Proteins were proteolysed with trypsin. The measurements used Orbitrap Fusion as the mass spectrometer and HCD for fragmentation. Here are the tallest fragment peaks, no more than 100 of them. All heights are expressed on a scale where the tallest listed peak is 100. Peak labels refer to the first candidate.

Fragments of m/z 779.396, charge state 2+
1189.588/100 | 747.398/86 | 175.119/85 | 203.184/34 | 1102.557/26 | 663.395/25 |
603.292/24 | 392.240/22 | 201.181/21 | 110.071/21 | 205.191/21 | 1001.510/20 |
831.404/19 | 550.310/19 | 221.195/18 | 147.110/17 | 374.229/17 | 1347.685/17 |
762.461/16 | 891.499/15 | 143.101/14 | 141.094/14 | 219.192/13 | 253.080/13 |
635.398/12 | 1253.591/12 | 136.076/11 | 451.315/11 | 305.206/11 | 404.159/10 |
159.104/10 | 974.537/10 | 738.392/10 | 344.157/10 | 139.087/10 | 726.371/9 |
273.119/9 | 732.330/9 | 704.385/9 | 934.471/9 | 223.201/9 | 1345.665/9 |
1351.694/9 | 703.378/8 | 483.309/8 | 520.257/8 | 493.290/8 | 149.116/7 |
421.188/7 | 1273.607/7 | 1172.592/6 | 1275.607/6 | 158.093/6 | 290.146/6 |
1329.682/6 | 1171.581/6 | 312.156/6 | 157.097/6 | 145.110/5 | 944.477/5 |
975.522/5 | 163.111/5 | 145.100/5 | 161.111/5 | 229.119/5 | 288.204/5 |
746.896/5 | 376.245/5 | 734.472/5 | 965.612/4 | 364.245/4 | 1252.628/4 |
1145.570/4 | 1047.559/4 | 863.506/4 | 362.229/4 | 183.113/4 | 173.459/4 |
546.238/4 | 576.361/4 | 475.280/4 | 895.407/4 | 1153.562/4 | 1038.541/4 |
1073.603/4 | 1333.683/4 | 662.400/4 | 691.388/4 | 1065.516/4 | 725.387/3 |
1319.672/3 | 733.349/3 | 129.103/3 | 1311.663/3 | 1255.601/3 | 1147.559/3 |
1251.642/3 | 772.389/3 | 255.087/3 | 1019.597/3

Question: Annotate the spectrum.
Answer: y1 +R 175.119, y2 +D 290.146, y3 +M 421.188, y4 +V 520.257, y7 +VEM(ox) 895.407, y9 +GI 1065.516, b1 +(itraq8)-S 392.240, b2 +T 493.290, b3 +G 550.310, b4 +I 663.395, b5 +V 762.461, b6 +E 891.499, b7 +M(ox) 1038.541, y1-NH3 158.093, y2-NH3 273.119, y3-NH3 404.159, y5-CH4SO 603.292, y6-CH4SO 732.330, y7-CH4SO 831.404, y8-CH4SO 944.477, y9-CH4SO 1001.510, y10-CH4SO 1102.557, b2-H2O 475.280, b7-CH4SO 974.537, b10-CH4SO 1319.672, a1 364.245, a4 635.398, a5 734.472, a6 863.506, precursor-CH4SO++ 747.398

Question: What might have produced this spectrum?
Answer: (itraq8)-STGIVEM(ox)VMDR 99%

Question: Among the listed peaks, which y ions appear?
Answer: y1, y2, y3, y4, y7 and y9.

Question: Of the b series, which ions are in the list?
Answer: b1, b2, b3, b4, b5, b6 and b7.

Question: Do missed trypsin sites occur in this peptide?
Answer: Zero.

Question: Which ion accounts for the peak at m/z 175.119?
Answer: Ion y1 is the peak at m/z 175.119: the last residue (R), charge 1+.